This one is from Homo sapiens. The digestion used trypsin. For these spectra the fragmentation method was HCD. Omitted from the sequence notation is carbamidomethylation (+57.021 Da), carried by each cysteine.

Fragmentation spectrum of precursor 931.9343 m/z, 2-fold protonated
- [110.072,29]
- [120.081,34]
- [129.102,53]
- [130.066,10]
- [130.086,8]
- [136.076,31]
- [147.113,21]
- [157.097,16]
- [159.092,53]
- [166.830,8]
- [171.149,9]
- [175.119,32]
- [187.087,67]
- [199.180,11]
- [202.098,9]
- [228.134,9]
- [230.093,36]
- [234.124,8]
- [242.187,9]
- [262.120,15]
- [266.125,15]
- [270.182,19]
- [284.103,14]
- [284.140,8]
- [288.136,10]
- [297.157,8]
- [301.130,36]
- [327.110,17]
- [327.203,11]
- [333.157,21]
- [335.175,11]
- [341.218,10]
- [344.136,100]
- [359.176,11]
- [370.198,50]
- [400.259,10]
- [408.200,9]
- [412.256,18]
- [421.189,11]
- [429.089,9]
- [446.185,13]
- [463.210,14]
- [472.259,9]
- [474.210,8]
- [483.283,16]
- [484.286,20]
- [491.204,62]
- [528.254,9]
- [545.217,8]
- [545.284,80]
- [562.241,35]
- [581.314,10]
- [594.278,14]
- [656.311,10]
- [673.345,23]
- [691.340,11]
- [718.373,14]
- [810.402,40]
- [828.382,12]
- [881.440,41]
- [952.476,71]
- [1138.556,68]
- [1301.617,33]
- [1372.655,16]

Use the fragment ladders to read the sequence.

The 2+ precursor at m/z 931.9343 corresponds to a neutral mass of 1861.854 Da.

Start at 19.018 (water plus a proton) and follow the y series from the C-terminus:
y1 175.119: +156.101 = R
y(n) 545.284: +370.165 = an unassigned stretch
y(n) 673.345: +128.061 = Q
y(n) 810.402: +137.057 = H
y(n) 881.440: +71.038 = A
y(n) 952.476: +71.036 = A
y(n) 1138.556: +186.080 = W
y(n) 1301.617: +163.061 = Y
y(n) 1372.655: +71.038 = A
Interval from the last y ion to the full peptide (MH+): 490.21 = an unassigned stretch

b-ion series, N-terminus onward, starting at 1.007 (a proton):
b(n) 230.093: +229.086 = perhaps D + N (order unknown)
b(n) 344.136: +114.043 = N
b(n) 491.204: +147.068 = F
b(n) 562.241: +71.037 = A

These singly charged ions give only part of the sequence: <229.086>NFAYWAAHQ<370.165>R.

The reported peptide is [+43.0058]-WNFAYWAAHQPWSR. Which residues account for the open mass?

Gap 229.086 -> [+43.0058]-W (229.085)
Gap 370.165 -> PWS (370.164)
Calculated mass 1861.844 Da; observed 1861.854 Da.

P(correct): 0.99
What each peak is: {"y1": 175.12, "y4": 545.28, "y5": 673.35, "y6": 810.40, "y7": 881.44, "y8": 952.48, "y9": 1138.56, "y10": 1301.62, "y11": 1372.66, "b1": 230.09, "b2": 344.14, "b3": 491.20, "b4": 562.24, "y4-17": 528.25, "y5-17": 656.31, "b2-17": 327.11, "b4-17": 545.22, "a1": 202.10, "a3": 463.21, "internal NF-28": 234.12, "internal NF": 262.12, "internal HQ": 266.13, "internal PW": 284.14, "internal NFA": 333.16, "internal AAHQ": 408.20, "internal AYW": 421.19, "imm. H": 110.07, "imm. F": 120.08, "imm. Y": 136.08, "imm. W": 159.09}